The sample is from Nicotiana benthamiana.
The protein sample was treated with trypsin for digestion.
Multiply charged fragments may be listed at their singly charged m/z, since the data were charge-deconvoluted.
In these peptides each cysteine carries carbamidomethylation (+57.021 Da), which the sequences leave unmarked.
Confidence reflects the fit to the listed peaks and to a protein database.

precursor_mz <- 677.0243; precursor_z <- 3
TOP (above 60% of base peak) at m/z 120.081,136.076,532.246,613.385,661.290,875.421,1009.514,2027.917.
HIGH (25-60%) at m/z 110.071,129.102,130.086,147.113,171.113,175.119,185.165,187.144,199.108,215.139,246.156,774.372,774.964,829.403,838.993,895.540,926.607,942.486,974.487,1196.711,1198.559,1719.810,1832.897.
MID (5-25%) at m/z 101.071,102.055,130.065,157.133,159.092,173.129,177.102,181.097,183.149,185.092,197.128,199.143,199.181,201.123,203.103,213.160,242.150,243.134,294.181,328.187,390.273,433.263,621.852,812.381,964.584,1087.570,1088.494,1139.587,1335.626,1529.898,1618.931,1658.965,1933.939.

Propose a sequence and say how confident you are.
TTADVAGNVLLVTIEGNDAR
Assignment confidence: secure, 99%

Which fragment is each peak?
875.421 (y8), 661.290 (y6), 532.246 (y5), 829.403 (b9), 974.487 (y9), 774.372 (y7), 246.156 (y2), 175.119 (y1), 942.486 (b10), 203.103 (b2), 1087.570 (y10), 812.381 (b9-NH3), 102.055 (E immonium), 185.092 (b2-H2O), 181.097 (y3 2+)